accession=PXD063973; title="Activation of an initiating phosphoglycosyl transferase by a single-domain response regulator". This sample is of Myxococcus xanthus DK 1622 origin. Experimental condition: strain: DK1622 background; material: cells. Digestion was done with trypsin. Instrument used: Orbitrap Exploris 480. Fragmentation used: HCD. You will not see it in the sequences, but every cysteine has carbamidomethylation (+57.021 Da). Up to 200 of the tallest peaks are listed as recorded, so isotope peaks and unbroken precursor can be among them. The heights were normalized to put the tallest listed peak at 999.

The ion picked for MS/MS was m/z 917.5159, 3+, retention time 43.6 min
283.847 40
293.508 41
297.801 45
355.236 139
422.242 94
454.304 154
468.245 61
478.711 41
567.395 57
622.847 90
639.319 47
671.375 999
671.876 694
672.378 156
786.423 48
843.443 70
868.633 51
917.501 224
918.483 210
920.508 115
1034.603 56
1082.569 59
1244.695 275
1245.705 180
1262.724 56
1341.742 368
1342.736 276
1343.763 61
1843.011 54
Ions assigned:
920.508 y8
1244.695 y12
622.847 y12++
1341.742 y13
671.375 y13++
355.236 b3
454.304 b4
567.395 b5
1262.724 b12
422.242 PPGGL internal
671.876 y13++ isotope
672.378 y13++ 2nd isotope
1245.705 y12 isotope
1342.736 y13 isotope
Assignment: IIQVLGPVVDVEFPPGGLPEVYTALK (90%)
Mods: none
Calculated monoisotopic mass: 2749.5306 Da
Mass error: -1.7 ppm
Explained intensity: 77%
Backbone bonds with an ion: 7 of 25
Source protein: ATP synthase subunit beta (atpD, Q1CX36)
Position in protein: 11-36
Protein's organism: Myxococcus xanthus
Stretches of unproven order: I1-Q3, G6-E12, P15-L18, P19-K26